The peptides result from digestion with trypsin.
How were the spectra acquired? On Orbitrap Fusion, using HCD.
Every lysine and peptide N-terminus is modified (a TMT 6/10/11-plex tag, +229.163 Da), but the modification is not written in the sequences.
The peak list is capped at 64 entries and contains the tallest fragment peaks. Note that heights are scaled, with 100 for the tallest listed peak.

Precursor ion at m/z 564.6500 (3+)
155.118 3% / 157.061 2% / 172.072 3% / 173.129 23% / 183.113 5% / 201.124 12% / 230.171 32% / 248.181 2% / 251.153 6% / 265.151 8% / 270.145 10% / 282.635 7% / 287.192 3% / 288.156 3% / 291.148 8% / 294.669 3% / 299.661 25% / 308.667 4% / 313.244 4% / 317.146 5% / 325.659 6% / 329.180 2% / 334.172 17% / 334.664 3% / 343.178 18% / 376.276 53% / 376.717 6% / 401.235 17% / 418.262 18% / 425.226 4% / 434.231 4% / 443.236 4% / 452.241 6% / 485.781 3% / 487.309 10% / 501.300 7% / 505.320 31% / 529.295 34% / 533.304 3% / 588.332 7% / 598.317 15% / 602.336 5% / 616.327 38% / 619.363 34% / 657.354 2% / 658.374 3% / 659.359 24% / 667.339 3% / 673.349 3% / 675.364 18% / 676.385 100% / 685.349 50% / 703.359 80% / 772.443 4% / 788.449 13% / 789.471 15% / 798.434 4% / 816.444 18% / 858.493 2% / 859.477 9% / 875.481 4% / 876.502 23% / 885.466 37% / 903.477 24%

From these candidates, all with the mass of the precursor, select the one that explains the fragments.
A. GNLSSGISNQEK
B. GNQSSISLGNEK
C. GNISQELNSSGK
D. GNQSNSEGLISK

Answer B: GNQSSISLGNEK. Matched b and y ions per candidate: 5 for A, 13 for B, 3 for C and 5 for D.

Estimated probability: 0.99
Fragment matches: 172.072 is GN internal; 173.129 is SI-CO internal; 183.113 is SI-H2O internal; 201.124 is SI internal; 230.171 is cleaved tag; 270.145 is SSI-H2O internal; 287.192 is b1; 288.156 is SSI internal; 376.276 is y1; 401.235 is b2; 487.309 is y2-H2O; 501.300 is a3; 505.320 is y2; 529.295 is b3; 588.332 is a4; 598.317 is b4-H2O; 602.336 is y3-NH3; 616.327 is b4; 619.363 is y3; 658.374 is y4-H2O; 659.359 is y4-NH3; 675.364 is a5; 676.385 is y4; 685.349 is b5-H2O; 703.359 is b5; 772.443 is y5-NH3; 788.449 is a6; 789.471 is y5; 798.434 is b6-H2O; 816.444 is b6; 858.493 is y6-H2O; 859.477 is y6-NH3; 875.481 is a7; 876.502 is y6; 885.466 is b7-H2O; 903.477 is b7